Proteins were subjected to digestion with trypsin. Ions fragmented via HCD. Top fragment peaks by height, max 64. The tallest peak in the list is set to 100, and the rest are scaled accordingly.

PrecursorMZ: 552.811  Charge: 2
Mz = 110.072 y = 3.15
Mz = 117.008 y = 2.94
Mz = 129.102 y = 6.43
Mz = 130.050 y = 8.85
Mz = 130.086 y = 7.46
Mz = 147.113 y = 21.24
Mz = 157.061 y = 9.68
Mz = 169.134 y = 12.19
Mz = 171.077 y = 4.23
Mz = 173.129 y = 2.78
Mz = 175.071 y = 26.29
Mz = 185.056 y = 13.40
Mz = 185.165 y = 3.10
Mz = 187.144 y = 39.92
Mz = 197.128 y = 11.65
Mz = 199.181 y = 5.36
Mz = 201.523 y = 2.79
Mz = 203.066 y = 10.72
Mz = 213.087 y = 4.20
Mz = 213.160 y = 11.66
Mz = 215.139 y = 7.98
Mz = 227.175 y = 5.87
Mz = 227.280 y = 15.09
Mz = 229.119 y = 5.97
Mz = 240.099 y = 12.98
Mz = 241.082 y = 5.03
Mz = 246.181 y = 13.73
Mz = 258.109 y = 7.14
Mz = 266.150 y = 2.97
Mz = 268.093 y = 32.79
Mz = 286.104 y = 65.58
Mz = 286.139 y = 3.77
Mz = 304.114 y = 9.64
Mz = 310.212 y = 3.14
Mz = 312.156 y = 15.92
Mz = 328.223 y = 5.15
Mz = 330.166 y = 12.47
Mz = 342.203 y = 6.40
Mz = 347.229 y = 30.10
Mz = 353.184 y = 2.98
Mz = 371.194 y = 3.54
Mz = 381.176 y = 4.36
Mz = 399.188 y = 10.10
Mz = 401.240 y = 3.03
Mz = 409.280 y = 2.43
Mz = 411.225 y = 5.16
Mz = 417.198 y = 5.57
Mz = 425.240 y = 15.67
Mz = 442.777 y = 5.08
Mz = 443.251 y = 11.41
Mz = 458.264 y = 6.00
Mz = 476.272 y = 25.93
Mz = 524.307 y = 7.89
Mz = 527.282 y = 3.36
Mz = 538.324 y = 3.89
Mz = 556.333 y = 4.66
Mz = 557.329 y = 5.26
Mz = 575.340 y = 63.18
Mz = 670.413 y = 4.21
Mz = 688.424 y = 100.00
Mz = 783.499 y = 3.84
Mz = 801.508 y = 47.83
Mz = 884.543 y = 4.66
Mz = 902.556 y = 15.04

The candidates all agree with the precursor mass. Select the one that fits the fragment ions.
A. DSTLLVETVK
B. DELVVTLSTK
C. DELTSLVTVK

A, namely DSTLLVETVK.

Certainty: very high
Fragment matches: y1-18 at 129.10, y1-17 at 130.09, y1 at 147.11, a2 at 175.07, b2-18 at 185.06, int(LV-28) at 185.17, int(TL-28) at 187.14, int(TL-18) at 197.13, int(LL-28) at 199.18, b2 at 203.07, int(LV) at 213.16, int(TL) at 215.14, int(LL) at 227.18, int(VE) at 229.12, y2 at 246.18, b3-18 at 286.10, b3 at 304.11, int(TLL-18) at 310.21, int(VET-18) at 312.16, int(TLL) at 328.22, int(VET) at 330.17, int(LVE) at 342.20, y3 at 347.23, b4-18 at 399.19, b4 at 417.20, y8-18(2+) at 442.78, int(LVET) at 443.25, y4-18 at 458.26, y4 at 476.27, y5-18 at 557.33, y5 at 575.34, y6-18 at 670.41, y6 at 688.42, y7-18 at 783.50, y7 at 801.51, y8-18 at 884.54, y8 at 902.56